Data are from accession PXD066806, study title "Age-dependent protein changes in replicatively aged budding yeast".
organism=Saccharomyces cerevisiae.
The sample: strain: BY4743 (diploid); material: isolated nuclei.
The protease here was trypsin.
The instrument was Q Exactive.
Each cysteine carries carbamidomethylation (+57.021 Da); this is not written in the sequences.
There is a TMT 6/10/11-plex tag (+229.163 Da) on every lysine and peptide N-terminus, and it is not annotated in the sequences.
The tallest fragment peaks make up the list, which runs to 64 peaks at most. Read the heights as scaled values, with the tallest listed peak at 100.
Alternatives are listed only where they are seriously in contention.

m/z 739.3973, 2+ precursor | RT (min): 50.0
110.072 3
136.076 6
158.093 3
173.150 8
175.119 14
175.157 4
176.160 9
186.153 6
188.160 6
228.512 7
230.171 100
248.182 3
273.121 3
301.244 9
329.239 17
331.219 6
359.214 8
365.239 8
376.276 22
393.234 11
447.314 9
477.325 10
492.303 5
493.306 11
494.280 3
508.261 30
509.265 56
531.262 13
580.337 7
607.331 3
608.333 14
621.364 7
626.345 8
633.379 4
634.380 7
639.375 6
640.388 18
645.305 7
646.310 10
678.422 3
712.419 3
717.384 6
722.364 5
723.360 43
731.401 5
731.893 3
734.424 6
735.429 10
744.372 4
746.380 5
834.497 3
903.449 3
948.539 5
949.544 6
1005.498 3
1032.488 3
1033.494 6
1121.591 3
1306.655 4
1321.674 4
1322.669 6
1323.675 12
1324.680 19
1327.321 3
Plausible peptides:
- EGDNVTGEAK	0.90
Modifications: only the fixed ones
Monoisotopic mass: 1476.7826 Da
Error: -1.7 ppm
Cleavages seen: 7 of 9
Species: Saccharomyces cerevisiae
Residues whose order the peaks leave open: G2-D3, G7-E8
Fragment assignments: whole tag at 230.171, y1+ at 376.276, b3+ at 531.262, y2+ at 447.314, b1+ at 359.214, b4+ at 645.305, a1+ at 331.219, y5+ at 734.424, b5+ at 744.372, y4+ at 633.379